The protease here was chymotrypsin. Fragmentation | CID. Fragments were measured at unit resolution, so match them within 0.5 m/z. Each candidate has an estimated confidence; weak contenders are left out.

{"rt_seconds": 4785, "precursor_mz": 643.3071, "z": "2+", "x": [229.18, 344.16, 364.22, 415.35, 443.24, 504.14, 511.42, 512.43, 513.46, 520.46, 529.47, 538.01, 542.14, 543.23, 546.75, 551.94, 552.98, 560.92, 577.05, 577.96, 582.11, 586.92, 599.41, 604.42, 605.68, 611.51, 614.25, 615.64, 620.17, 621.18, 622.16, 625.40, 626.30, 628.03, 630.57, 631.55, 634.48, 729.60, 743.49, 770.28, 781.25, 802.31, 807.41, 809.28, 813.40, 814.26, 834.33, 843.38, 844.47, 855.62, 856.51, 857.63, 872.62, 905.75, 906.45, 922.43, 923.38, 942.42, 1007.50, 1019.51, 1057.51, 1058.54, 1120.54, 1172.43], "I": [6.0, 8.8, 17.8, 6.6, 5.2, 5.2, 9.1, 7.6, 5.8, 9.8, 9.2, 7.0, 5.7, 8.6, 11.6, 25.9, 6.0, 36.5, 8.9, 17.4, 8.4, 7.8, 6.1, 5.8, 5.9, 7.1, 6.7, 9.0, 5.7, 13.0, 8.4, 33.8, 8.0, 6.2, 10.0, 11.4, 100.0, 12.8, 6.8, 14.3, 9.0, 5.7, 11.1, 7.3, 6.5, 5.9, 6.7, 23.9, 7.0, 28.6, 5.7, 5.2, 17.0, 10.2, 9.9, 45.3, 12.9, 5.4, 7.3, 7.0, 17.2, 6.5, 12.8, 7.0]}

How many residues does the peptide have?
11 amino acid residues.

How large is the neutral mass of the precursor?
Mass (neutral) 1284.600 Da, computed as (m/z − 1.00728) × 2.

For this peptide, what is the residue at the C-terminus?
Phenylalanine, i.e. F.

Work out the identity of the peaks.
  364.22 y3+
  614.25 y5+
  843.38 y7+
  942.42 y8+
  1057.51 y9+
  529.47 y9++
  1172.43 y10+
  586.92 y10++
  229.18 b2+
  344.16 b3+
  443.24 b4+
  809.28 b7+
  922.43 b8+
  1019.51 b9+
  1120.54 b10+
  560.92 b10++
  577.96 y10-H2O++
  415.35 a4+
  634.48 precursor-H2O++
  844.47 y7+ M+1
  923.38 b8+ M+1
  1058.54 y9+ M+1

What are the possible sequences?
IDDVNDHLPTF (99%)